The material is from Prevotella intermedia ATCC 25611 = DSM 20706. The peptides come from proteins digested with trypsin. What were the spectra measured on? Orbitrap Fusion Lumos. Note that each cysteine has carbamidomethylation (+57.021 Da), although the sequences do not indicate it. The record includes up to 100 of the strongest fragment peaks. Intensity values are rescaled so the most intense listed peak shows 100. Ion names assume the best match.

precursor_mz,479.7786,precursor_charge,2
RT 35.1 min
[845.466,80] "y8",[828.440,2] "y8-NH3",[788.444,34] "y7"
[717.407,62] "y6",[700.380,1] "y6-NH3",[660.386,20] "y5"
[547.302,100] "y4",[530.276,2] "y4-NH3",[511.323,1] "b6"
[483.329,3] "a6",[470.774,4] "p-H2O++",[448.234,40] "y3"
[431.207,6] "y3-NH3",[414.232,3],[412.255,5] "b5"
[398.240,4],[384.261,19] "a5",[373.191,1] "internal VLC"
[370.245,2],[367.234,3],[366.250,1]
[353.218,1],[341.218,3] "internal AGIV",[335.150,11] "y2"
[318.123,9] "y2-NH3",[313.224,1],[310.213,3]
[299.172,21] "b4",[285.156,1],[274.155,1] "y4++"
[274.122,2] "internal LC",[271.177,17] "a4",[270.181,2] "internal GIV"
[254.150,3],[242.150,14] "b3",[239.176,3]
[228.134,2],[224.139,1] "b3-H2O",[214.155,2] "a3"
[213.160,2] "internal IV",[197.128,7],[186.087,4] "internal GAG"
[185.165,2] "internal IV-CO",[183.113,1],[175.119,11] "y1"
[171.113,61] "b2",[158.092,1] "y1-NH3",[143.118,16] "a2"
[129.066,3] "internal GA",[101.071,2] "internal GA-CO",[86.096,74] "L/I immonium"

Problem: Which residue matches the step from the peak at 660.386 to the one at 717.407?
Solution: That is a gap of 57.021, so it matches glycine (G) (residue mass 57.021).

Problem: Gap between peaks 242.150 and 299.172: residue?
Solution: The difference is 57.022, which corresponds to glycine (G), residue mass 57.021.

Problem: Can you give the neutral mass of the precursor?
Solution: (m/z − 1.00728) × 2 = 957.543 Da.

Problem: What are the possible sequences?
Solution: LGAGIVLCR
Conf.: 0.99

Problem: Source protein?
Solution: Adenine phosphoribosyltransferase (apt, A0A0S3UK52), residues 73 to 81.